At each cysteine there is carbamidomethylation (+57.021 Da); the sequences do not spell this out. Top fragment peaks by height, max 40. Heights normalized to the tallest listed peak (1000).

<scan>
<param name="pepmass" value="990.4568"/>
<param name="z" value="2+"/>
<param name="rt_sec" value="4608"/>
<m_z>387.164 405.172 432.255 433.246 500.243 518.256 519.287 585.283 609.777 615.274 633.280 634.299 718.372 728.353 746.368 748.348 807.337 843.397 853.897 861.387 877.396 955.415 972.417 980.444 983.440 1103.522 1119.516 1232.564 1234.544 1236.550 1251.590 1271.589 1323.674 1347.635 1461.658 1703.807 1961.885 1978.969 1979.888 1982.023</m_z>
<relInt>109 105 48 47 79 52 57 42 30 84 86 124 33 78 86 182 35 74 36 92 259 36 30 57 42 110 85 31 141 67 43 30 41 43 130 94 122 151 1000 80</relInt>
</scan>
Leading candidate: EFQLDLDEIENDSGTVR
ID confidence: confident, 99%
Runners-up: none
Calculated monoisotopic mass: 1978.9120 Da; Error: -6.5 ppm; Backbone bonds with an ion: 10 of 16; Source protein: Cytoskeleton-associated protein 5 (CKAP5, A0AAA9T894); Location: 1483-1499; Protein's organism: Bos taurus; Order taken from the database: E1-F2, E8-I9, N11-D12, G14-R17
Fragment assignments: y8 at 877.396, y7 at 748.348, y11 at 1234.544, b12 at 1461.658, b9 at 1103.522, b3-18 at 387.164, b3 at 405.172, y15 at 1703.807, b7 at 861.387, b5 at 633.280, b6 at 746.368, y10 at 1119.516, b5-18 at 615.274, b4-18 at 500.243, b6-18 at 728.353, b7-18 at 843.397, y5 at 519.287, b4 at 518.256, y4 at 432.255, y12 at 1347.635, a6 at 718.372, b10 at 1232.564, b8-18 at 972.417

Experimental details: The sample under study is from Bos taurus. Recorded for this sample: strain: Holstein (donor dams); material: pooled embryos; setting: developed in vivo; time: 8-12 cell stage. Digest: trypsin. The experiment used timsTOF Pro as its mass spectrometer.